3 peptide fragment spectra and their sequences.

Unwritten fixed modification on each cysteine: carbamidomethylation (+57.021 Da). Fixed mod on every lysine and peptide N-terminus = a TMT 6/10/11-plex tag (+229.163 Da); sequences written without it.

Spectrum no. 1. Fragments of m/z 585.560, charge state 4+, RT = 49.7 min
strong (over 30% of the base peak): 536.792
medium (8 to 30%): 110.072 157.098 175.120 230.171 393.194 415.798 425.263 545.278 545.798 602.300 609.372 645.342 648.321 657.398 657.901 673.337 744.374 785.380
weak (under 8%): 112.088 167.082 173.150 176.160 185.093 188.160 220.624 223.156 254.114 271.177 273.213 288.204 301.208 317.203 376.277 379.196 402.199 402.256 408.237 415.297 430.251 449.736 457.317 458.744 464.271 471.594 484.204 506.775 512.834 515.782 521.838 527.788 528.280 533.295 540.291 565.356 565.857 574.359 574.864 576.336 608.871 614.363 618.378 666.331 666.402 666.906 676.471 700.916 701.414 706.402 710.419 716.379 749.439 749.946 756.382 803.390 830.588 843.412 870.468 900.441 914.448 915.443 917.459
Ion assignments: intact tag at 230.171; a(1) at 273.213; b(1) at 301.208; y(1) at 376.277; a(2) at 402.256; y(3)++ at 415.798; b(2) at 430.251; y(4)-H3PO4++ at 457.317; y(5)-H3PO4++ at 521.838; b(3) at 545.278; y(6)-H3PO4++ at 565.356; y(6)-H3PO4++ M+1 at 565.857; b(4) at 602.300; y(7)-H3PO4++ at 608.871; y(7)-H3PO4++ M+1 at 609.372; a(5) at 645.342; y(8)-H3PO4++ at 657.398; b(5) at 673.337; y(9)-H3PO4++ at 700.916; a(6) at 716.379; b(6) at 744.374; y(10)-H3PO4++ at 749.439; y(10)-H3PO4++ M+1 at 749.946; y(3) at 830.588
Likeliest peptide: AEDGAAPSPSSET(ph)PKK
How sure: 98%

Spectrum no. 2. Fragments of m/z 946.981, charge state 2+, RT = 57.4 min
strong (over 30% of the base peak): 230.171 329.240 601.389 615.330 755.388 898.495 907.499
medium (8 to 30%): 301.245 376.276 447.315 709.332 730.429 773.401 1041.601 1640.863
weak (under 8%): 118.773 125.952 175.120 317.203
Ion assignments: intact tag at 230.171; a(1) at 301.245; b(1) at 329.240; y(1) at 376.276; y(2) at 447.315; y(4) at 601.389; b(4) at 615.330; y(5) at 730.429; b(6)-H3PO4 at 755.388
Likeliest peptide: VNGDAS(ph)PAAAEPGAK
How sure: 99%

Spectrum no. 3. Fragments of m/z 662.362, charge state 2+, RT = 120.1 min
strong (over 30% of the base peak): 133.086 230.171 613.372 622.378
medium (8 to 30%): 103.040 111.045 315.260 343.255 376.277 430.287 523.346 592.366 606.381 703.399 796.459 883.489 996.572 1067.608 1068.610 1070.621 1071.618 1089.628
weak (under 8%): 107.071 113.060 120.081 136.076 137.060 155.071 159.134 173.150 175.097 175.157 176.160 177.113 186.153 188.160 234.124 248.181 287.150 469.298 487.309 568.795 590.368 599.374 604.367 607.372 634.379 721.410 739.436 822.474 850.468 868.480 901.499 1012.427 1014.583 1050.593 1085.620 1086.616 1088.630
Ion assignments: imm. F at 120.081; intact tag at 230.171; a(1) at 315.260; b(1) at 343.255; y(1) at 376.277; b(2) at 430.287; b(3)-H2O at 469.298; b(3) at 487.309; y(2) at 523.346; y(3)-H3PO4 at 592.366; a(4) at 606.381; precursor-H3PO4++ at 613.372; b(4) at 634.379; b(5)-H3PO4 at 703.399; y(4)-H3PO4 at 739.436; y(5)-H3PO4 at 796.459; b(6)-H3PO4 at 850.468; y(6)-H3PO4 at 883.489
Likeliest peptide: LSGFS(ph)FK
How sure: 99%

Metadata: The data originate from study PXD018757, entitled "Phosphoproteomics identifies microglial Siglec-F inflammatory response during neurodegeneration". Organism: Mus musculus. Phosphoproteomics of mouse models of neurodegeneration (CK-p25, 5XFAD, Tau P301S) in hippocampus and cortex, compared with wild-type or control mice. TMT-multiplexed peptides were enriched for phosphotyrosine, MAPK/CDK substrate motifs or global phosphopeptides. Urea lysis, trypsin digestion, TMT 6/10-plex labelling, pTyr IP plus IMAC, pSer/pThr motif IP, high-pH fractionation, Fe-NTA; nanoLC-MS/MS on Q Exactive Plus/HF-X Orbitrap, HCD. Conditions of this sample: method: TMT labelled, phosphopeptide enrichment, LC-MS/MS. Enzymatic digestion was performed using trypsin. Spectra were acquired by HCD fragmentation.